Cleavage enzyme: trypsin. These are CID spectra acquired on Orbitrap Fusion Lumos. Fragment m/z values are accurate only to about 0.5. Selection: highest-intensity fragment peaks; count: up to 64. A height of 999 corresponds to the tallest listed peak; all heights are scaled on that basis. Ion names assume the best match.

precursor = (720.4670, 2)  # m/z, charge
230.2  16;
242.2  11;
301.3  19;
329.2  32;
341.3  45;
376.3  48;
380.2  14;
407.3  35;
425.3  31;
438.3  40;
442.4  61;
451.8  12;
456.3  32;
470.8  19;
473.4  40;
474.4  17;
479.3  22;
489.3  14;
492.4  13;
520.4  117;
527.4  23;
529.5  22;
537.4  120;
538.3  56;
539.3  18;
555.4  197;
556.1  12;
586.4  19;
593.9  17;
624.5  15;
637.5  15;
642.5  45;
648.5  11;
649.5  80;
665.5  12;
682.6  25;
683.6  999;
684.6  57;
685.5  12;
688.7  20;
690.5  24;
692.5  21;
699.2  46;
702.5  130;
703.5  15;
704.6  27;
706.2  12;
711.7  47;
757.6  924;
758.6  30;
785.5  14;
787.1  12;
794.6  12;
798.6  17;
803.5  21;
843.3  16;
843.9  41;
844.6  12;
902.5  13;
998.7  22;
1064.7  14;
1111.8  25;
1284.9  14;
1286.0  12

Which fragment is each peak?
329.2 → b1+
376.3 → y1+
442.4 → b2+
456.3 → y6++
529.5 → b3+
586.4 → y3+
642.5 → b4+
683.6 → y4+
684.6 → y4+ M+1
711.7 → precursor-H2O++
757.6 → b5+
758.6 → b5+ M+1
998.7 → y7+
1064.7 → b8+
1111.8 → y8+

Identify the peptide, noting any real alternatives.
[+229.1629]-VISLDPPIK[+229.1629] [99%]

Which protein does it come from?
FACT complex subunit SSRP1 (SSRP1, Q08945), residues 256 to 264.